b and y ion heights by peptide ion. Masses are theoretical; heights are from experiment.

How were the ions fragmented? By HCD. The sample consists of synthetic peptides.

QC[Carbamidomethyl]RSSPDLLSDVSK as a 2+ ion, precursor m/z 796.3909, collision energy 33
Ion at 147.113, int. 26 (y1)
Ion at 234.145, int. 80 (y2)
Ion at 289.096, int. 3 (b2)
Ion at 333.213, int. 36 (y3)
Ion at 416.174, int. 14 (b7++)
Ion at 445.198, int. 3 (b3)
Ion at 448.240, int. 15 (y4)
Ion at 472.716, int. 37 (b8++)
Ion at 529.258, int. 18 (b9++)
Ion at 535.272, int. 35 (y5)
Ion at 572.774, int. 6 (b10++)
Ion at 619.262, int. 16 (b5)
Ion at 630.288, int. 26 (b11++)
Ion at 648.356, int. 14 (y6)
Ion at 723.338, int. 5 (b13++)
Ion at 732.362, int. 6 (y13++)
Ion at 761.440, int. 15 (y7)
Ion at 831.341, int. 71 (b7)
Ion at 944.425, int. 46 (b8)
Ion at 973.520, int. 10 (y9)
Ion at 1057.510, int. 30 (b9)
Ion at 1060.552, int. 5 (y10)
Ion at 1144.542, int. 9 (b10)
Ion at 1147.584, int. 4 (y11)
Ion at 1259.568, int. 100 (b11)
Ion at 1303.685, int. 3 (y12)
Ion at 1358.637, int. 23 (b12)
Ion at 1445.669, int. 12 (b13)

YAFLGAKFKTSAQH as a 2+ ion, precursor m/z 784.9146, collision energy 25
Ion at 156.077, int. 100 (y1)
Ion at 235.108, int. 22 (b2)
Ion at 284.135, int. 9 (y2)
Ion at 355.172, int. 8 (y3)
Ion at 382.176, int. 49 (b3)
Ion at 442.204, int. 9 (y4)
Ion at 495.260, int. 7 (b4)
Ion at 509.277, int. 2 (y9++)
Ion at 537.788, int. 15 (y10++)
Ion at 543.252, int. 17 (y5)
Ion at 552.282, int. 5 (b5)
Ion at 594.330, int. 24 (y11++)
Ion at 623.319, int. 13 (b6)
Ion at 667.864, int. 55 (y12++)
Ion at 671.347, int. 12 (y6)
Ion at 703.383, int. 14 (y13++)
Ion at 707.380, int. 18 (b13++)
Ion at 751.414, int. 7 (b7)
Ion at 818.416, int. 29 (y7)
Ion at 898.482, int. 11 (b8)
Ion at 946.510, int. 20 (y8)
Ion at 1017.548, int. 10 (y9)
Ion at 1026.577, int. 9 (b9)
Ion at 1074.569, int. 44 (y10)
Ion at 1127.625, int. 4 (b10)
Ion at 1187.653, int. 10 (y11)
Ion at 1214.657, int. 4 (b11)
Ion at 1285.694, int. 12 (b12)
Ion at 1334.722, int. 4 (y12)
Ion at 1413.753, int. 49 (b13)

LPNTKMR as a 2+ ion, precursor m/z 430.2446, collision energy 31
Ion at 175.119, int. 4 (y1)
Ion at 211.144, int. 3 (b2)
Ion at 268.155, int. 1 (y4++)
Ion at 306.159, int. 3 (y2)
Ion at 325.176, int. 6 (y5++)
Ion at 373.703, int. 100 (y6++)
Ion at 426.235, int. 1 (b4)
Ion at 434.254, int. 5 (y3)
Ion at 535.302, int. 17 (y4)
Ion at 649.345, int. 34 (y5)
Ion at 685.370, int. 1 (b6)
Ion at 746.398, int. 21 (y6)

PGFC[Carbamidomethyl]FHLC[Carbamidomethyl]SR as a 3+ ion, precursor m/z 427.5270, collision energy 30
Ion at 155.081, int. 19 (b2)
Ion at 175.119, int. 17 (y1)
Ion at 262.151, int. 9 (y2)
Ion at 302.150, int. 5 (b3)
Ion at 336.666, int. 34 (y5++)
Ion at 373.658, int. 10 (b6++)
Ion at 410.200, int. 15 (y6++)
Ion at 422.182, int. 65 (y3)
Ion at 462.181, int. 10 (b4)
Ion at 490.215, int. 49 (y7++)
Ion at 535.266, int. 100 (y4)
Ion at 563.750, int. 27 (y8++)
Ion at 592.260, int. 91 (y9++)
Ion at 609.249, int. 5 (b5)
Ion at 672.325, int. 77 (y5)
Ion at 746.308, int. 6 (b6)
Ion at 819.393, int. 52 (y6)
Ion at 979.424, int. 26 (y7)

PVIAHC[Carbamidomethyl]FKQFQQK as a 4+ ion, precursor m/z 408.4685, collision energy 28
Ion at 147.113, int. 17 (y1)
Ion at 197.128, int. 28 (b2)
Ion at 259.658, int. 23 (b5++)
Ion at 275.171, int. 12 (y2)
Ion at 310.213, int. 27 (b3)
Ion at 318.506, int. 7 (b8+++)
Ion at 339.673, int. 12 (b6++)
Ion at 371.855, int. 6 (y8+++)
Ion at 381.250, int. 17 (b4)
Ion at 403.230, int. 9 (y3)
Ion at 410.215, int. 5 (b10+++)
Ion at 417.541, int. 13 (y9+++)
Ion at 441.221, int. 25 (y10+++)
Ion at 452.901, int. 8 (b11+++)
Ion at 477.255, int. 14 (b8++)
Ion at 477.264, int. 14 (y7++)
Ion at 478.915, int. 56 (y11+++)
Ion at 511.938, int. 41 (y12+++)
Ion at 550.298, int. 31 (y4)
Ion at 557.279, int. 43 (y8++)
Ion at 625.809, int. 40 (y9++)
Ion at 661.327, int. 100 (y10++)
Ion at 678.339, int. 14 (b6)
Ion at 678.357, int. 14 (y5)
Ion at 717.869, int. 19 (y11++)
Ion at 806.452, int. 9 (y6)
Ion at 825.408, int. 6 (b7)
Ion at 1113.551, int. 9 (y8)